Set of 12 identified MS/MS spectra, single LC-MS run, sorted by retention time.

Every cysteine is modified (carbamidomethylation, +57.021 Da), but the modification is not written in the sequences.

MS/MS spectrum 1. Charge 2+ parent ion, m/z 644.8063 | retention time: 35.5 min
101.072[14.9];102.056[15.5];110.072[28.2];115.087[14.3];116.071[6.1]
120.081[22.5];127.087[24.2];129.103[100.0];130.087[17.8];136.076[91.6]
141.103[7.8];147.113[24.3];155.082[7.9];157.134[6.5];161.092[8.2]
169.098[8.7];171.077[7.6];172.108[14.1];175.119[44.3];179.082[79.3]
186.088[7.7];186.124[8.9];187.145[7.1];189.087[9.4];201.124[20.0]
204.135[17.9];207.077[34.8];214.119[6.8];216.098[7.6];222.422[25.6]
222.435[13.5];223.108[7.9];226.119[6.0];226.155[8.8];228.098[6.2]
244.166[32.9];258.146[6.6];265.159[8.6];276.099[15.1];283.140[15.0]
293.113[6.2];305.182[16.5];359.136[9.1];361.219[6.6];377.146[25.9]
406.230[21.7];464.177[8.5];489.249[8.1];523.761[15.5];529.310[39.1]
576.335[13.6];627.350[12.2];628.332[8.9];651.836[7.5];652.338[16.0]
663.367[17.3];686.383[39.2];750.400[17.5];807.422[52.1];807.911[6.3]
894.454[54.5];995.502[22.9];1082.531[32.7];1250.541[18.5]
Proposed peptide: [+43.0058]-YSTSGSSGLTTGK, probability 99%
Peak annotations:
129.103  y1-18
136.076  immonium Y
179.082  a1
894.454  y10
807.422  y9
207.077  b1
1082.531  y12
377.146  b3-18
147.113  y1
995.502  y11
406.230  y4
204.135  y2
130.087  y1-17
750.400  y8
663.367  y7
305.182  y3
276.099  b2-18
576.335  y6
189.087  int(ST)
186.124  y2-18
464.177  b4-18
161.092  int(ST-28)
489.249  y11-18^2
171.077  int(ST-18)
258.146  int(SGL)

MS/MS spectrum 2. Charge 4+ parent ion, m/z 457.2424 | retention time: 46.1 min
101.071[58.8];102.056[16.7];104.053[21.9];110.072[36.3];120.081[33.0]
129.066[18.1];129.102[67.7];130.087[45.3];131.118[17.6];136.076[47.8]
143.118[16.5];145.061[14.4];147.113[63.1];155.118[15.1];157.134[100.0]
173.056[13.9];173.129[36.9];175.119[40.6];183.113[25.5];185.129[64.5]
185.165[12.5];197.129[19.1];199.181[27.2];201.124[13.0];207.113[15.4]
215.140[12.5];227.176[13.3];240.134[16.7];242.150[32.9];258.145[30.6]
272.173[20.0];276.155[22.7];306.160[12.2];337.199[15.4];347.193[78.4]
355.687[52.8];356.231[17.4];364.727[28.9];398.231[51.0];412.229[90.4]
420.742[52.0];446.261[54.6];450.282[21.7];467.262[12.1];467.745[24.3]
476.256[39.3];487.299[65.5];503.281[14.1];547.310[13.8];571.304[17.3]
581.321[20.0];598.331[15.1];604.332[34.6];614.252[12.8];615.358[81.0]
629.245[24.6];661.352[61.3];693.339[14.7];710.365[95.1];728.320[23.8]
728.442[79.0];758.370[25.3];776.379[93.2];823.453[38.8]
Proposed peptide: KAHLMEIQVN[+0.9840]GGTVAEK, probability 99%
Peak annotations:
710.365  b6
776.379  y8
412.229  b7^2
347.193  y3
129.102  y1-18
147.113  y1
661.352  y7
101.071  immonium Q
446.261  y4
355.687  b6^2
130.087  y1-17
476.256  b8^2
823.453  b7
173.129  int(TV-28)
110.072  immonium H
604.332  y6
242.150  int(IQ)
258.145  y2-18
183.113  b2-17
758.370  y8-18
467.745  b8-17^2
276.155  y2
104.053  immonium M
450.282  b4
581.321  b5
102.056  immonium E
337.199  b3
693.339  b6-17
145.061  int(N[+0.9840]G-28)
173.056  int(N[+0.9840]G)
547.310  y5
201.124  int(TV)

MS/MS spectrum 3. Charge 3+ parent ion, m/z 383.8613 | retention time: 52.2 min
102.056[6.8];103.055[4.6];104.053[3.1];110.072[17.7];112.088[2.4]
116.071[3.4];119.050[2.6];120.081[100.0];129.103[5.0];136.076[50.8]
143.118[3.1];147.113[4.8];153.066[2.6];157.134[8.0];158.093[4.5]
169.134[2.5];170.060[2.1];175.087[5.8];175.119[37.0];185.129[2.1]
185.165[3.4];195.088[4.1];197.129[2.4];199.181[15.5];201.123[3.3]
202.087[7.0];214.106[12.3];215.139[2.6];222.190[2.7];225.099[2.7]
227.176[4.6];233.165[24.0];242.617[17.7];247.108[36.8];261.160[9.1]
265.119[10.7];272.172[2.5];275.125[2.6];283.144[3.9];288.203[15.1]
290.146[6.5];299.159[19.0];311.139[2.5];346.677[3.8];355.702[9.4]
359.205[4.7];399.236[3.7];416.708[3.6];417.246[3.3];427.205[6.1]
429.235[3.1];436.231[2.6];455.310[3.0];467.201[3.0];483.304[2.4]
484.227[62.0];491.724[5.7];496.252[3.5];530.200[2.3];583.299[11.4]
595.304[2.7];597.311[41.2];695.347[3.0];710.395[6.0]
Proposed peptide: EYFLIGHDR, probability 99%
Peak annotations:
120.081  immonium F
484.227  y4
136.076  immonium Y
597.311  y5
175.119  y1
233.165  int(FL-28)
299.159  y5^2
110.072  immonium H
242.617  y4^2
199.181  int(LI-28)
214.106  y3^2
265.119  a2
355.702  y6^2
261.160  int(FL)
102.056  a1
290.146  y2
427.205  y3
710.395  y6
227.176  int(LI)
158.093  y1-17
195.088  int(GH)
283.144  int(YF-28)
429.235  y7^2
467.201  y4-17
311.139  int(YF)
112.088  immonium R-17

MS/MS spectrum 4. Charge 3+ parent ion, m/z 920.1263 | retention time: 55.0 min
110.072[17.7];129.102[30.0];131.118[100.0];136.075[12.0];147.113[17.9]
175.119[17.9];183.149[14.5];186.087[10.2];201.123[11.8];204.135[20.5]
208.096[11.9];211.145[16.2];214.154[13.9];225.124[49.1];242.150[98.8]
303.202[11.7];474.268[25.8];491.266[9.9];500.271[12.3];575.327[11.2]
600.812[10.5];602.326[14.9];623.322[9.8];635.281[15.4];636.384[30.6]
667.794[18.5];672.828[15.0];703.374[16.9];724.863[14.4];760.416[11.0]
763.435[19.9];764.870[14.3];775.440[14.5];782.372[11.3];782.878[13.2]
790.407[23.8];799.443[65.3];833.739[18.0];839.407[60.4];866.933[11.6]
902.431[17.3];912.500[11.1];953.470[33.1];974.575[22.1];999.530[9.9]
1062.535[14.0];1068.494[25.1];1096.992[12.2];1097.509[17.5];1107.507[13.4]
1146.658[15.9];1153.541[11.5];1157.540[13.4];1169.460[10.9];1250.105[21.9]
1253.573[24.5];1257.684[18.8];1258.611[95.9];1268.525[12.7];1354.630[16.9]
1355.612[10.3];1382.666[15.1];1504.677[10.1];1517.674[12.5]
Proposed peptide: LQPLLNHLSHSYTGQDYSTQGNVGK at M+1, probability 90%
Peak annotations:
242.150  b2
1258.611  y23^2
799.443  b7-17
839.407  y23^3
225.124  b2-17
953.470  y9
129.102  y1-18
474.268  y5
1068.494  y10
1253.573  y12
790.407  y8
1250.105  y23-17^2
204.135  y2
147.113  y1
110.072  immonium H
703.374  y7
1354.630  y13
211.145  int(PL)
602.326  y6
183.149  int(PL-28)
214.154  a2
1517.674  y14
1096.992  y20^2
136.075  immonium Y
201.123  int(LS)
303.202  y3
1153.541  y21^2
575.327  int(PLLNH)
186.087  int(GQ)

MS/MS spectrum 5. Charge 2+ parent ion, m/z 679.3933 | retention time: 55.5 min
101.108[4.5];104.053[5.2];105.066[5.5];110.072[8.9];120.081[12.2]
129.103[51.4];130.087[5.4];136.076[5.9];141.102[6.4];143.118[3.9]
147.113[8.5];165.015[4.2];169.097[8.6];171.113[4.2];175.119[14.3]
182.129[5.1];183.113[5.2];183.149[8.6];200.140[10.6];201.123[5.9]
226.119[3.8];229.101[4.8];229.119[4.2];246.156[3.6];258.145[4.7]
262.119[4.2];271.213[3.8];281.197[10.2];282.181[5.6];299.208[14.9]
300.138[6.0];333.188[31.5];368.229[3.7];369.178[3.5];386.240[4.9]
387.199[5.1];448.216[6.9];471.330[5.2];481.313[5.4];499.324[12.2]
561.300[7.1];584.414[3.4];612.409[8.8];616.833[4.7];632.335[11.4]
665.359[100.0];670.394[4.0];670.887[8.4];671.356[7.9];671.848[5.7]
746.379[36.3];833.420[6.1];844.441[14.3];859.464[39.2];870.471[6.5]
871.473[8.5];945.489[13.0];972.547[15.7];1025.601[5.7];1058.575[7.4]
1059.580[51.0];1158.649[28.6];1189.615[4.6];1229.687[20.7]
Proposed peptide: KAVSLINAIDTGR, probability 99%
Peak annotations:
1059.580  y10
859.464  y8
746.379  y7
333.188  y3
1158.649  y11
1229.687  y12
972.547  y9
299.208  b3
175.119  y1
499.324  b5
632.335  y6
200.140  b2
281.197  b3-18
612.409  b6
670.887  precursor-17^2
561.300  y5
448.216  y4
201.123  int(SL)
1025.601  b10
282.181  b3-17
481.313  b5-18
183.113  b2-17
471.330  a5
182.129  b2-18
386.240  b4
258.145  int(AVS)
101.108  a1
171.113  int(AV)
229.119  int(ID)
670.394  precursor-18^2
143.118  int(AV-28)
271.213  a3
368.229  b4-18
584.414  a6

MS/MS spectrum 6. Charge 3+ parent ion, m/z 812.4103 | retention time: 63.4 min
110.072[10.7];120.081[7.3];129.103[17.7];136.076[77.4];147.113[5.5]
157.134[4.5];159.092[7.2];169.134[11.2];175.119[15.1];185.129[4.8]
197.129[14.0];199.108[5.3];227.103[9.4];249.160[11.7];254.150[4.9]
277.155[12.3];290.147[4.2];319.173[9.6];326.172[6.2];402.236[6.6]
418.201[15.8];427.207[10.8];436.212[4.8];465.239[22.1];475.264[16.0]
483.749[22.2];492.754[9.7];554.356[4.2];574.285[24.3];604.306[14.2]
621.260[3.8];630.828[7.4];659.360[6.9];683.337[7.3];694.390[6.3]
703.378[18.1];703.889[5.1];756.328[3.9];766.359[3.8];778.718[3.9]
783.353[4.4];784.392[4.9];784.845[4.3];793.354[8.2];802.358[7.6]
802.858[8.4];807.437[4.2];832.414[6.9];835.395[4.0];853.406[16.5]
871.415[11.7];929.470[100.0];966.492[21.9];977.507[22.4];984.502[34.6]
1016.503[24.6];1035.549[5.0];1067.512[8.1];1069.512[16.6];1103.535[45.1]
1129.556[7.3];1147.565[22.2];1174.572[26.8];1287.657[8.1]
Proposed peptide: TPVEGAQTSIYLASSPEVEGVSGR at M+1, probability 90%
Peak annotations:
929.470  y9
136.076  immonium Y
1103.535  y11
984.502  b10
1174.572  y12
1016.503  y10
1147.565  b11
465.239  y9^2
966.492  b10-18
703.378  y7
853.406  b9-18
475.264  y5
175.119  y1
604.306  y6
197.129  int(PV)
277.155  int(IY)
249.160  int(IY-28)
871.415  b9
169.134  int(PV-28)
319.173  y3
227.103  int(PE)
1287.657  y13
683.337  b7
1129.556  b11-18
832.414  y8
326.172  int(PVE)
199.108  b2
784.392  b8
185.129  int(LA)
157.134  int(LA-28)

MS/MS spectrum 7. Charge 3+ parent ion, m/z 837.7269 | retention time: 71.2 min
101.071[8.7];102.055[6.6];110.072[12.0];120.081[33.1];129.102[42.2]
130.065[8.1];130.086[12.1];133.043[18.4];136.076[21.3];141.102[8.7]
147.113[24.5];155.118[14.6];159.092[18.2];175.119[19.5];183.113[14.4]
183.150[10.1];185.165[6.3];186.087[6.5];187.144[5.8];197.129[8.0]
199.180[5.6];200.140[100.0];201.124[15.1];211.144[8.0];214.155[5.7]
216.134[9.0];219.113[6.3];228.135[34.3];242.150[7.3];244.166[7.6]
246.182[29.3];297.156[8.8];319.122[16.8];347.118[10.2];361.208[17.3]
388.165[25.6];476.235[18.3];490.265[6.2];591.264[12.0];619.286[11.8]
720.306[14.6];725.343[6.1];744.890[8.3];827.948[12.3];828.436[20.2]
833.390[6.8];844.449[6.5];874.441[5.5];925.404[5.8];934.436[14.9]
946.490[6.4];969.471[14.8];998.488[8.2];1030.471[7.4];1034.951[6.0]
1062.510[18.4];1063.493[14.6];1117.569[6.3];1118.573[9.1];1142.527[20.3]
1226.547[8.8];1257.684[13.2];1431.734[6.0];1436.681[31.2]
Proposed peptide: NICWGTQSKPLYETIEDN[+0.9840]DVK, probability 99%
Peak annotations:
200.140  a2
129.102  y1-18
228.135  b2
1436.681  y12
246.182  y2
388.165  b3
147.113  y1
136.076  immonium Y
1142.527  y19^2
1062.510  y18^2
133.043  immonium C(cam)
476.235  y4
159.092  immonium W
361.208  y3
319.122  int(CW-28)
934.436  y8
969.471  y17^2
720.306  y6
130.086  y1-17
591.264  y5
347.118  int(CW)
183.150  int(PL-28)
216.134  int(SK)
1226.547  y10
101.071  immonium Q
211.144  int(PL)
833.390  y7
102.055  immonium E

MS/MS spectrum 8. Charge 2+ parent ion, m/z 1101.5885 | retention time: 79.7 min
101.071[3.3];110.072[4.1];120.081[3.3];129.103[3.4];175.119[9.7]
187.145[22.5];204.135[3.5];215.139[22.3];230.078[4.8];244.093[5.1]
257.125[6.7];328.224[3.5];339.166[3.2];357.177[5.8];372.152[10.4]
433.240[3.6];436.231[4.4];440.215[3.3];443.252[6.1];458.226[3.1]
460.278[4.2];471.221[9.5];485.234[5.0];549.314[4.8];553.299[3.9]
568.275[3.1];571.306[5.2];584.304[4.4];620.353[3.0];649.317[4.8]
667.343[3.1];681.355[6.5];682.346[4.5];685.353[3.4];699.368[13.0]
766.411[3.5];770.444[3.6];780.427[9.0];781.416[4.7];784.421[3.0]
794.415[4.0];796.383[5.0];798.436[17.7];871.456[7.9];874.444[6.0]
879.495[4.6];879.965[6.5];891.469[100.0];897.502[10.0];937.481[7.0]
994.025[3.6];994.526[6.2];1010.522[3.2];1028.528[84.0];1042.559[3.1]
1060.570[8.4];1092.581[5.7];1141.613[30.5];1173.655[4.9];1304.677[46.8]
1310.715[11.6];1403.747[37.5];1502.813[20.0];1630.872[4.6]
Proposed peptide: TLIDQQVVYIHPSSALFNR at M+1, probability 90%
Peak annotations:
891.469  y8
1028.528  y9
1304.677  y11
1403.747  y12
1141.613  y10
187.145  a2
215.139  b2
1502.813  y13
798.436  b7
699.368  b6
1310.715  b11
372.152  int(DQQ)
897.502  b8
175.119  y1
471.221  int(DQQV)
780.427  b7-18
1060.570  b9
871.456  y15-17^2
937.481  y16^2
257.125  int(QQ)
681.355  b6-18
879.965  y15^2
994.526  y17^2 M+1
443.252  b4
874.444  y8-17
357.177  int(IDQ)
1092.581  precursor-17^2
571.306  b5
244.093  int(DQ)
485.234  int(IDQQ)
1173.655  b10
549.314  y4
781.416  b7-17
879.495  b8-18
1630.872  y14
682.346  b6-17
436.231  y3
110.072  immonium H
794.415  y7
553.299  b5-18
770.444  a7
994.025  y17^2
328.224  b3
101.071  immonium Q
120.081  immonium F
1010.522  y9-18
1042.559  b9-18
620.353  y5

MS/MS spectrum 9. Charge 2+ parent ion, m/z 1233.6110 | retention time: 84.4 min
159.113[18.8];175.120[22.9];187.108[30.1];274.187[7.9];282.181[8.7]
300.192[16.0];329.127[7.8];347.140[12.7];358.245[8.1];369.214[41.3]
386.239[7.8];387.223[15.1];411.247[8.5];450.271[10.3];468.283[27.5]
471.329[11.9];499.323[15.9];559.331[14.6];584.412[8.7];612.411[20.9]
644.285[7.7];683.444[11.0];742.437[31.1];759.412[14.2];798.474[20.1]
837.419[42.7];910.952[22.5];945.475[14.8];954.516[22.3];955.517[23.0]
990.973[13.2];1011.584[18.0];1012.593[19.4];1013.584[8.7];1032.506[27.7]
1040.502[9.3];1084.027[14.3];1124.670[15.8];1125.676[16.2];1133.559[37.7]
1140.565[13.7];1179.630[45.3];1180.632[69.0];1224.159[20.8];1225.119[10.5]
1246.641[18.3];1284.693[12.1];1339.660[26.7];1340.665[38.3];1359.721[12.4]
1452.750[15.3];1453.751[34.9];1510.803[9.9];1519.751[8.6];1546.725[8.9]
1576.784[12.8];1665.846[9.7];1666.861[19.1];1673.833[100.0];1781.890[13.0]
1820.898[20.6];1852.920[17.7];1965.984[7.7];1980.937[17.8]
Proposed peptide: SVLSVCFPGCLLTSGEAEQQRK, probability 99%
Peak annotations:
1673.833  y15
837.419  y15^2
369.214  b4-18
1133.559  y10
187.108  b2
1032.506  y9
468.283  b5-18
910.952  y16^2
1820.898  y16
159.113  a2
1246.641  y11
1980.937  y17
300.192  b3
387.223  b4
945.475  y8
559.331  y4
1084.027  y19^2
759.412  y6
1140.565  y20^2
990.973  y17^2
1576.784  y14
347.140  int(SVC)
1359.721  y12
1040.502  y18^2
282.181  b3-18
1519.751  y13
329.127  int(SVC-18)

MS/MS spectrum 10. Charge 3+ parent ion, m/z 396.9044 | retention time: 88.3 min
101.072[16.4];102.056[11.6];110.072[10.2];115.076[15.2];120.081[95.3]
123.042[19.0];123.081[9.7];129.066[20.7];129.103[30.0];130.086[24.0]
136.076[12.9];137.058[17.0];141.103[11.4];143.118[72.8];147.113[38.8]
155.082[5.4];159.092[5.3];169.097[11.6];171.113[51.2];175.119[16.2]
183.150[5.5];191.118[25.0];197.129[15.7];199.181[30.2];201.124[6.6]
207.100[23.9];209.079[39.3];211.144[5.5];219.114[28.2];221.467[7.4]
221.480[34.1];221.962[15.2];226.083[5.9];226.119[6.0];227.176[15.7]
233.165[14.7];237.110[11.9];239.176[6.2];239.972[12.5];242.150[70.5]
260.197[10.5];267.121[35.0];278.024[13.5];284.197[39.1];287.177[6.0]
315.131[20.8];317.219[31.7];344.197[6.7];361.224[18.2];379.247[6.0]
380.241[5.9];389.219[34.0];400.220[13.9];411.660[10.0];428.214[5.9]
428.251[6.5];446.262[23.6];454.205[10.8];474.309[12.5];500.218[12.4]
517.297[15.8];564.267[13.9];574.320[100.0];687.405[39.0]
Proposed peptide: GLAFILGAEGIK, probability 99%
Peak annotations:
574.320  y6
120.081  immonium F
143.118  a2
242.150  b3
171.113  b2
284.197  int(ILG)
687.405  y7
147.113  y1
389.219  b4
317.219  y3
199.181  int(IL-28)
129.103  y1-18
219.114  int(AF)
191.118  int(AF-28)
130.086  y1-17
446.262  y4
315.131  int(GAEG)
129.066  int(GA)
361.224  a4
101.072  int(GA-28)
517.297  y5
227.176  int(IL)
102.056  immonium E
260.197  y2
428.251  y4-18

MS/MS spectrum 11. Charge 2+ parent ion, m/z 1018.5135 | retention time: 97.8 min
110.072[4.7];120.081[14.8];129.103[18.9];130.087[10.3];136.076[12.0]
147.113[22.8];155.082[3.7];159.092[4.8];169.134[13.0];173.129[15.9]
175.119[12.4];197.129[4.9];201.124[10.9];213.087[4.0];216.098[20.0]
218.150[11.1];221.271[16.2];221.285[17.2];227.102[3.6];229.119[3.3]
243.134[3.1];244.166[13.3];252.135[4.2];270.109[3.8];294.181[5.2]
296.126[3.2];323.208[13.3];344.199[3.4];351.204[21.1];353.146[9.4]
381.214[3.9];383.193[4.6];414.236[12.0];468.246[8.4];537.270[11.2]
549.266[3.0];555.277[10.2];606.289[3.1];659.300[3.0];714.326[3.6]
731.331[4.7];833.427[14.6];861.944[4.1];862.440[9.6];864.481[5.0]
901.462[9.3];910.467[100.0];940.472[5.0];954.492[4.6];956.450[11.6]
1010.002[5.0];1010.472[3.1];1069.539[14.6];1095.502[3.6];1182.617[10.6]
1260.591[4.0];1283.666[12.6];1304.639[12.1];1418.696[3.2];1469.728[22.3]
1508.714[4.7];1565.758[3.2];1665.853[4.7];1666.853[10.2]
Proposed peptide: TNPGPVGETLLCQLSSYAK at M+1, probability 90%
Peak annotations:
910.467  y17^2
147.113  y1
1469.728  y13
351.204  int(PGPV)
216.098  b2
129.103  y1-18
1069.539  y9
833.427  y15^2
169.134  int(PV-28)
1283.666  y11
136.076  immonium Y
956.450  y8
537.270  y5-18
218.150  y2
201.124  y2-17
1182.617  y10
130.087  y1-17
1666.853  y15 M+1
555.277  y5
862.440  y16^2 M+1
353.146  b4-17
901.462  y17-18^2
468.246  y4
197.129  int(PV)
1665.853  y15
383.193  int(PVGE)
252.135  int(PGP)
861.944  y16^2
381.214  y3
155.082  int(PG)
296.126  b3-17
606.289  b7-17
549.266  b6-17

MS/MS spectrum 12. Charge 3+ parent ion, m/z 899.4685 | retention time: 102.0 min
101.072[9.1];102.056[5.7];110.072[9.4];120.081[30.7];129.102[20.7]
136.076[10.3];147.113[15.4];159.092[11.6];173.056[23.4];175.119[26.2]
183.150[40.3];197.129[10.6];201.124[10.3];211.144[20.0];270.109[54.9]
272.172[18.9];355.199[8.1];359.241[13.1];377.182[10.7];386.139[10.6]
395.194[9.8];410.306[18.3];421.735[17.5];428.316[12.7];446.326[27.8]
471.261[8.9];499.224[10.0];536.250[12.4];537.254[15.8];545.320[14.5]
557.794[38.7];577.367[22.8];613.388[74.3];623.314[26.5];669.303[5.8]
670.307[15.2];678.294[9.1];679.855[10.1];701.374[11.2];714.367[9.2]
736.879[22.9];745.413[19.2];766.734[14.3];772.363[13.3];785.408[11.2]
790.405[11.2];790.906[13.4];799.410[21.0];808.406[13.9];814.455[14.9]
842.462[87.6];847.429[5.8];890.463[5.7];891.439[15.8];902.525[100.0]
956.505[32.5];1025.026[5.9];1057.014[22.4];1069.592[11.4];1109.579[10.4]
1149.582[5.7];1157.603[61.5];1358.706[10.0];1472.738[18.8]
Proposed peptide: [+43.0058]-EPLPPIQQHIWNMLNPPAEVTTK, probability 90%
Peak annotations:
842.462  y8
1157.603  y20^2
270.109  b2
956.505  y9
173.056  b1
129.102  y1-18
745.413  y7
421.735  y8^2
147.113  y1
159.092  immonium W
1069.592  y10
701.374  int(PPIQQH)
395.194  int(PPAE)
110.072  immonium H
101.072  immonium Q
355.199  a3
1025.026  b17^2
102.056  immonium E

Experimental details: The specimen is from Homo sapiens. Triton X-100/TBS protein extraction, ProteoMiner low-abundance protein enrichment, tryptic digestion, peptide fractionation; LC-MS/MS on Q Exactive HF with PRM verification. Experimental condition: material: bladder tissue; method: LC-MS/MS, Q Exactive HF. Protease: trypsin. Fragmented by HCD.